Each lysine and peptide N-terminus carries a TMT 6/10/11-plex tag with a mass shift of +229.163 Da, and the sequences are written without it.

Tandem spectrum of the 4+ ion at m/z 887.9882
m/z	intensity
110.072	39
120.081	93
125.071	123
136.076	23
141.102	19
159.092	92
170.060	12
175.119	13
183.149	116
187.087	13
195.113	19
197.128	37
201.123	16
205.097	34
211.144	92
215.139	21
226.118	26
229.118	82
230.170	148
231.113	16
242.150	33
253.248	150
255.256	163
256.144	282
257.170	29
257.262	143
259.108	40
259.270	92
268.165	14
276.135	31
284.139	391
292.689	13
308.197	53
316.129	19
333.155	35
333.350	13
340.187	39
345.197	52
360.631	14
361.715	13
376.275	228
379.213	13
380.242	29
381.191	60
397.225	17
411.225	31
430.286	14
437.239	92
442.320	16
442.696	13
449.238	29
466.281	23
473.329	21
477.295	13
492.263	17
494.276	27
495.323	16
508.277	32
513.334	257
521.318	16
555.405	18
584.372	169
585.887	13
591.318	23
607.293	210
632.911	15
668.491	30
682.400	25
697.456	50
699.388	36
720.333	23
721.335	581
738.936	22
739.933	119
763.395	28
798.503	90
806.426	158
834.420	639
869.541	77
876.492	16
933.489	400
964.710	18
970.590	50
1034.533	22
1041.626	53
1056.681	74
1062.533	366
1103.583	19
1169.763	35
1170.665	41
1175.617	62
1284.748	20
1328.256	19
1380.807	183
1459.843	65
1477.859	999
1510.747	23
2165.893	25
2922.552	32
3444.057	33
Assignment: DFDNIVELQFGAPWPLPPLEATATLAHK
ID confidence: 99%
Mods: only the fixed ones
Chemical formula: C161[13C]8H256N36[15N]2O45
Theoretical neutral mass: 3547.9121 Da
Share of listed intensity explained: 80%
Bond coverage: 19 of 27
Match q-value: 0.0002
Organism: Pisum sativum
Observed mass: 3547.924 Da
Fragment matches: 1477.86 (y(12)+), 834.42 (b(5)+), 721.34 (b(4)+), 933.49 (b(6)+), 284.14 (PW internal), 1062.53 (b(7)+), 256.14 (PW-CO internal), 513.33 (y(2)+), 376.28 (y(1)+), 607.29 (b(3)+), 1380.81 (y(11)+), 584.37 (y(3)+), 806.43 (a(5)+), 230.17 (whole tag), 183.15 (PL-CO internal), 120.08 (immonium F), 159.09 (immonium W), 211.14 (PL internal), 437.24 (PPLE internal), 798.50 (y(5)+), 229.12 (VE internal), 869.54 (y(6)+), 1459.84 (y(12)-H2O+), 1175.62 (b(8)+), 381.19 (PWP internal), 1041.63 (y(8)+), 308.20 (PLP internal), 345.20 (b(1)+), 697.46 (y(4)+), 970.59 (y(7)+), 1170.67 (y(9)+), 340.19 (PLE internal), 110.07 (immonium H), 197.13 (TL-H2O internal), 333.16 (QFG internal), 205.10 (FG internal), 242.15 (LQ internal), 508.28 (PPLEA internal), 411.23 (PLEA internal), 276.14 (QF internal), 257.17 (y(2)++), 494.28 (PWPL internal), 226.12 (GAP internal), 1034.53 (a(7)+), 215.14 (TL internal), 195.11 (PP internal), 492.26 (b(2)+), 397.23 (WPL internal), 495.32 (y(2)-H2O+), 521.32 (y(8)++), 201.12 (VE-CO internal), 292.69 (y(3)++)

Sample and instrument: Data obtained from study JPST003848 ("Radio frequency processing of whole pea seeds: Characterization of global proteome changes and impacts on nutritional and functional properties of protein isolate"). Derived from Lathyrus oleraceus subsp. oleraceus. Sample details: material: seed protein isolate. Cleavage enzyme: trypsin. What were the spectra measured on? Q Exactive.